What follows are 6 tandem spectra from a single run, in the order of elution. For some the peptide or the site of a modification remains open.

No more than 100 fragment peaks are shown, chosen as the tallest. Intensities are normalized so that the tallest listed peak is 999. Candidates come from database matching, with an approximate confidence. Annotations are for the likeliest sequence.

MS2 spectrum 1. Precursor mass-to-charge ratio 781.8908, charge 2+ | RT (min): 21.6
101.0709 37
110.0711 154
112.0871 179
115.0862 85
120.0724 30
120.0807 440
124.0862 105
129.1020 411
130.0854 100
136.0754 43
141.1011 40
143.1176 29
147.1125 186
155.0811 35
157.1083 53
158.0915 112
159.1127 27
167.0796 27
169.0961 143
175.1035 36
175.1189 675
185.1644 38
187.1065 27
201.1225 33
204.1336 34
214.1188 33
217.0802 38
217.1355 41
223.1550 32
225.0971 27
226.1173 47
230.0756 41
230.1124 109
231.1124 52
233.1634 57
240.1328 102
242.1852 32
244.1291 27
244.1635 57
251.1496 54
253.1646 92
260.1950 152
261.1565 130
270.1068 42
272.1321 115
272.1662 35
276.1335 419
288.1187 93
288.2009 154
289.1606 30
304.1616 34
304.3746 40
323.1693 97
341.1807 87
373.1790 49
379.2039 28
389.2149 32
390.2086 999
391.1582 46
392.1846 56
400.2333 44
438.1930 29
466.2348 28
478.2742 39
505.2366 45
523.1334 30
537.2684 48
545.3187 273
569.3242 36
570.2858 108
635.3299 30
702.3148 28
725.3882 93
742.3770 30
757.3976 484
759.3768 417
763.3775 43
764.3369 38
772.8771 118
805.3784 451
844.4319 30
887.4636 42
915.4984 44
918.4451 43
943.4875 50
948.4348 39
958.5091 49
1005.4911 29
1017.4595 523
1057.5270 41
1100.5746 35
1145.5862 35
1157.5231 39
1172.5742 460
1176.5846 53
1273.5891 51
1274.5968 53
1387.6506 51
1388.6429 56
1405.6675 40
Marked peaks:
* 101.0709 = a2
* 112.0871 = imm R-NH3
* 120.0807 = imm F
* 157.1083 = y1-H2O
* 158.0915 = y1-NH3
* 159.1127 = internal-SV-CO
* 169.0961 = internal-SV-H2O
* 175.1189 = y1
* 187.1065 = internal-SV
* 214.1188 = internal-VN
* 217.0802 = internal-DT
* 230.0756 = internal-ND
* 272.1321 = y2-NH3
* 276.1335 = b3
* 289.1606 = y2
* 373.1790 = y3-NH3
* 379.2039 = b7^2
* 389.2149 = b4
* 390.2086 = y3
* 505.2366 = y4
* 545.3187 = b5
* 757.3976 = b7
* 772.8771 = precursor-NH3^2
* 805.3784 = y7
* 844.4319 = b8
* 915.4984 = a9
* 943.4875 = b9
* 1017.4595 = y9
* 1057.5270 = b10
* 1172.5742 = b11
* 1387.6506 = b13
* 1388.6429 = b13 13C
Top hit: GAFLRPDSVNDTNR at M+1
Confidence: confident, 99%
Molecular formula: C65H104N22O23
Measured neutral mass: 1561.767 Da (M+1 peak)

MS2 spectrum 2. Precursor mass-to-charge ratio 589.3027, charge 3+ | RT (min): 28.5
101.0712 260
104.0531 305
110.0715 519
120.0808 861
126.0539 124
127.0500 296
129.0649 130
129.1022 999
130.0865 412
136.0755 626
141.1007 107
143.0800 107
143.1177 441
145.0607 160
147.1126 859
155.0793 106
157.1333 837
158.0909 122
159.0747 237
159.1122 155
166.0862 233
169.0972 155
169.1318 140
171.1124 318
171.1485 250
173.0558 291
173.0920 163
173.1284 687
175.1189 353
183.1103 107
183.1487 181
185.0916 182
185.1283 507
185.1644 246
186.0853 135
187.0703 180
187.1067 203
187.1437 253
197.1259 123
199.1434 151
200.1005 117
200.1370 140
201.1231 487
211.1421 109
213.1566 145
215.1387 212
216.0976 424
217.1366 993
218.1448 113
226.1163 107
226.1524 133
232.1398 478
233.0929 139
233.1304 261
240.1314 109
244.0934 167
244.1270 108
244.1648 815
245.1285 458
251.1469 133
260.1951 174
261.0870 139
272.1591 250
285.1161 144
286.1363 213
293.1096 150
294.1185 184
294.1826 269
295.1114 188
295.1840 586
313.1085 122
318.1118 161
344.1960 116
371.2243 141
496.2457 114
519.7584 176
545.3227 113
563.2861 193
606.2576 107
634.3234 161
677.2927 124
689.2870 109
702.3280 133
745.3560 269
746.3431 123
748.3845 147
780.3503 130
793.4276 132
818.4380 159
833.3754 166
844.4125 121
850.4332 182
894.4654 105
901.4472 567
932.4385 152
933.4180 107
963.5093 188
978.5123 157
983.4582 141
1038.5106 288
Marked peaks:
* 101.0712 = imm Q
* 110.0715 = imm H
* 145.0607 = a2
* 158.0909 = y1-NH3
* 173.0558 = b2
* 175.1189 = y1
* 216.0976 = a3
* 232.1398 = y2
* 244.0934 = b3
* 286.1363 = y5-H2O^2
* 313.1085 = b4-H2O
* 519.7584 = y10^2
* 745.3560 = y7
* 901.4472 = y9
* 1038.5106 = y10
Top hit: GDASLAVIHGVGVNQDGR at M+1
Confidence: leaning, 80%
Measured neutral mass: 1764.886 Da (M+1 peak)

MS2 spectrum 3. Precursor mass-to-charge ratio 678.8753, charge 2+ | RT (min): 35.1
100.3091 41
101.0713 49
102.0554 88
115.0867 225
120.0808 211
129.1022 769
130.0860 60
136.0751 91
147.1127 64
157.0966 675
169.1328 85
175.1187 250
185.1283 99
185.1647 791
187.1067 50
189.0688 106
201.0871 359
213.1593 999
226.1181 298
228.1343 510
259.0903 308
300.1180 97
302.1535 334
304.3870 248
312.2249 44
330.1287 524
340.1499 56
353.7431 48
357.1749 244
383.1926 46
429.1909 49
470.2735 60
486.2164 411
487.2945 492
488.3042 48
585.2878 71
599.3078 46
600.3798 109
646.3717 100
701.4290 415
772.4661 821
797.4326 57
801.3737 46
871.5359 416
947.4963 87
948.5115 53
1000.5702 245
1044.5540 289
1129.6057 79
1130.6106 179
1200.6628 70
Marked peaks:
* 102.0554 = imm E
* 129.1022 = a1
* 157.0966 = b1
* 175.1187 = y1
* 201.0871 = internal-AE
* 228.1343 = b2
* 259.0903 = internal-EE
* 330.1287 = internal-AEE
* 357.1749 = b3
* 470.2735 = y4-NH3
* 486.2164 = b4
* 487.2945 = y4
* 585.2878 = b5
* 600.3798 = y5
* 701.4290 = y6
* 772.4661 = y7
* 871.5359 = y8
* 1000.5702 = y9
* 1129.6057 = y10
* 1200.6628 = y11
Top hit: (+43.01)-IAEEVATIPSKR
Confidence: fairly confident, 90%
Molecular formula: C58H101N17O20
Measured neutral mass: 1355.736 Da

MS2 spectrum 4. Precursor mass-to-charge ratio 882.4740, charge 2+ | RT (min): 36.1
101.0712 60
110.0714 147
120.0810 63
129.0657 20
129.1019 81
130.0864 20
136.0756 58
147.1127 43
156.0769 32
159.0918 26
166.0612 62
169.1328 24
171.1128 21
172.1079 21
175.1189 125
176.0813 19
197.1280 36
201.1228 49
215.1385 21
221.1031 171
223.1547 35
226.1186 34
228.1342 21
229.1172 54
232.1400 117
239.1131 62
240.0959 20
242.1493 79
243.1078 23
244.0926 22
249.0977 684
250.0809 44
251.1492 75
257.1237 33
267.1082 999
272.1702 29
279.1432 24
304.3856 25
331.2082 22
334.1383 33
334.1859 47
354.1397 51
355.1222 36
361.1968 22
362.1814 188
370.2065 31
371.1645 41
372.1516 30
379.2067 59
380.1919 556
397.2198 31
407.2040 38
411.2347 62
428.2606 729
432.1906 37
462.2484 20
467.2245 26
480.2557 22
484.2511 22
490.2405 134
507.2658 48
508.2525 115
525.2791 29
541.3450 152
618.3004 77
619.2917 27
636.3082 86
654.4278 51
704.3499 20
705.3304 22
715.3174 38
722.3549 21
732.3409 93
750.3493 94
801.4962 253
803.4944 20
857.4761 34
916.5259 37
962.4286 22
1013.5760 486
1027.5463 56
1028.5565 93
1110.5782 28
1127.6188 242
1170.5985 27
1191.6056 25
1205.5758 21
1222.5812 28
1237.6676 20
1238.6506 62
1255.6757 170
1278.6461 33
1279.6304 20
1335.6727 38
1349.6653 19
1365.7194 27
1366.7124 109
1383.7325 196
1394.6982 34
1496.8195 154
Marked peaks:
* 101.0712 = imm Q
* 110.0714 = imm H
* 120.0810 = imm F
* 169.1328 = internal-PV-CO
* 175.1189 = y1
* 197.1280 = internal-PV
* 223.1547 = internal-HI-CO
* 232.1400 = y2
* 239.1131 = a2
* 242.1493 = internal-IQ
* 243.1078 = internal-QN
* 249.0977 = b2-H2O
* 251.1492 = internal-HI
* 257.1237 = internal-QQ
* 267.1082 = b2
* 331.2082 = y3
* 362.1814 = b3-H2O
* 370.2065 = internal-IQQ
* 371.1645 = internal-QQN
* 379.2067 = internal-HIQ
* 380.1919 = b3
* 411.2347 = y4-NH3
* 428.2606 = y4
* 480.2557 = a4
* 484.2511 = internal-IQQN
* 490.2405 = b4-H2O
* 507.2658 = internal-HIQQ
* 508.2525 = b4
* 541.3450 = y5
* 618.3004 = b5-H2O
* 636.3082 = b5
* 654.4278 = y6
* 722.3549 = a6
* 732.3409 = b6-H2O
* 750.3493 = b6
* 801.4962 = y7
* 916.5259 = y8
* 962.4286 = b8
* 1013.5760 = y9
* 1127.6188 = y10
* 1222.5812 = b10
* 1237.6676 = y11-H2O
* 1238.6506 = y11-NH3
* 1255.6757 = y11
* 1335.6727 = b11
* 1365.7194 = y12-H2O
* 1366.7124 = y12-NH3
* 1383.7325 = y12
* 1496.8195 = y13
Top hit: EHIQQNPDFLLPVGR at M+1
Confidence: fairly confident, 90%
Molecular formula: C79H123N23O23
Measured neutral mass: 1762.933 Da (M+1 peak)

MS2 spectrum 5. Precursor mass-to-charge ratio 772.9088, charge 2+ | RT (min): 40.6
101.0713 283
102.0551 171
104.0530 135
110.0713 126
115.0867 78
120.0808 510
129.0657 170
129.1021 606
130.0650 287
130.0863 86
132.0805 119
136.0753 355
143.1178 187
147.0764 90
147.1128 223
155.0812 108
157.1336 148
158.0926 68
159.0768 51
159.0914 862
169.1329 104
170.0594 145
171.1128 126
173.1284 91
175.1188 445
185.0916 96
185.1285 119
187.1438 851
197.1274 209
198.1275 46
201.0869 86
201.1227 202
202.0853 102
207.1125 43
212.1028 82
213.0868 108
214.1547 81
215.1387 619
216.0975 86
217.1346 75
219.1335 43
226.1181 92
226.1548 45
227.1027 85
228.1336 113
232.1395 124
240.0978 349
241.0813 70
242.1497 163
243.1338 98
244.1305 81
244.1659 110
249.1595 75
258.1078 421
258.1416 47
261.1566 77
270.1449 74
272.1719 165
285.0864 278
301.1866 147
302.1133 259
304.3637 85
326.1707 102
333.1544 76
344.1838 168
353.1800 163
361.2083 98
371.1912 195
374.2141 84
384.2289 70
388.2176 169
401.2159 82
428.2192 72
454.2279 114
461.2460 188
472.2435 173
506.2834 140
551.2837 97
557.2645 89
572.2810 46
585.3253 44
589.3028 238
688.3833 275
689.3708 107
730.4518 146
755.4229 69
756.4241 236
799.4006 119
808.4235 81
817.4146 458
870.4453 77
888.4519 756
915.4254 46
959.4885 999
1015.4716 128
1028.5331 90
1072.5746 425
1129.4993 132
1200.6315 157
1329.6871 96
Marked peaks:
* 101.0713 = imm Q
* 102.0551 = imm E
* 158.0926 = y1-NH3
* 175.1188 = y1
* 187.1438 = a2
* 197.1274 = b2-H2O
* 215.1387 = b2
* 216.0975 = internal-SGA
* 326.1707 = b3-H2O
* 344.1838 = b3
* 353.1800 = internal-LEQ-H2O
* 371.1912 = internal-LEQ
* 374.2141 = y4
* 454.2279 = b4-H2O
* 461.2460 = y5
* 472.2435 = b4
* 572.2810 = y6-NH3
* 585.3253 = b5
* 589.3028 = y6
* 799.4006 = y8-H2O
* 817.4146 = y8
* 870.4453 = y9-H2O
* 888.4519 = y9
* 959.4885 = y10
* 1072.5746 = y11
* 1200.6315 = y12
Top hit: TLEQLAAEVQSGAAR at M+1
Confidence: confident, 99%
Molecular formula: C64H110N20O24
Measured neutral mass: 1543.803 Da (M+1 peak)

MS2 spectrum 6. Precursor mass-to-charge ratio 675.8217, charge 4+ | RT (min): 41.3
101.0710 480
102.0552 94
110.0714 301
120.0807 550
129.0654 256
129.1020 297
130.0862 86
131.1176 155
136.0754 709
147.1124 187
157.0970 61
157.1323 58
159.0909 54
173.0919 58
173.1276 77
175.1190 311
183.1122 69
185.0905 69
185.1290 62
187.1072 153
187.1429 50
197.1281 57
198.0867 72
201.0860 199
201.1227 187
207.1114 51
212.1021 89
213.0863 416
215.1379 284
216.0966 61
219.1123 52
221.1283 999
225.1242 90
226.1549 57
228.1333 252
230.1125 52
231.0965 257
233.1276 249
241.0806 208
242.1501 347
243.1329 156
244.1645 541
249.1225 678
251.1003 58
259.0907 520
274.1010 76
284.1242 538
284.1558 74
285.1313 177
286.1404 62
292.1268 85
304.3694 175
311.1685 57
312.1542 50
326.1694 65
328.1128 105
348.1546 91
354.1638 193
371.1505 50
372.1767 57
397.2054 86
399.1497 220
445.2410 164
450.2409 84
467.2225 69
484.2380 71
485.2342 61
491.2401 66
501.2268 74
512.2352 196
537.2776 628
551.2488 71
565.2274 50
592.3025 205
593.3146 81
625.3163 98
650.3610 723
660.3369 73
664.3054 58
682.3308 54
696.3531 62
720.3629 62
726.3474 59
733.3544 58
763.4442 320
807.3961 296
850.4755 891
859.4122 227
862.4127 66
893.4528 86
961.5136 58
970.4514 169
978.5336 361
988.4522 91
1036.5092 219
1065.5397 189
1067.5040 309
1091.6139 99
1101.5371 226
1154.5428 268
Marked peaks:
* 101.0710 = a2
* 120.0807 = imm F
* 129.0654 = b2
* 129.1020 = y1-H2O
* 130.0862 = y1-NH3
* 136.0754 = imm Y
* 147.1124 = y1
* 226.1549 = y2-H2O
* 228.1333 = b3
* 244.1645 = y2
* 274.1010 = internal-SDA
* 284.1242 = internal-PDA
* 326.1694 = internal-IDP
* 328.1128 = internal-DPD
* 348.1546 = internal-SPY
* 397.2054 = internal-PDAI
* 399.1497 = internal-DPDA
* 445.2410 = y4
* 484.2380 = internal-PDAIS
* 485.2342 = internal-QQID
* 501.2268 = b6
* 592.3025 = y5
* 625.3163 = y11-H2O^2
* 720.3629 = y6
* 807.3961 = y7
* 970.4514 = y8
* 1067.5040 = y9
* 1154.5428 = y10
Top hit: GAVSDAYQQIDPDAISPYSQFSNPK at M+2
Confidence: fairly confident, 95%
Molecular formula: C119H176N30O42
Measured neutral mass: 2699.258 Da (M+2 peak)

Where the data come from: The material is from Prorocentrum donghaiense. Sample details: material: cells (field phytoplankton); setting: coastal sea, dinoflagellate bloom area; extract: tryptic peptides, high-pH reversed-phase fraction. The digest was prepared with trypsin. Which instrument and fragmentation? Q Exactive HF and HCD.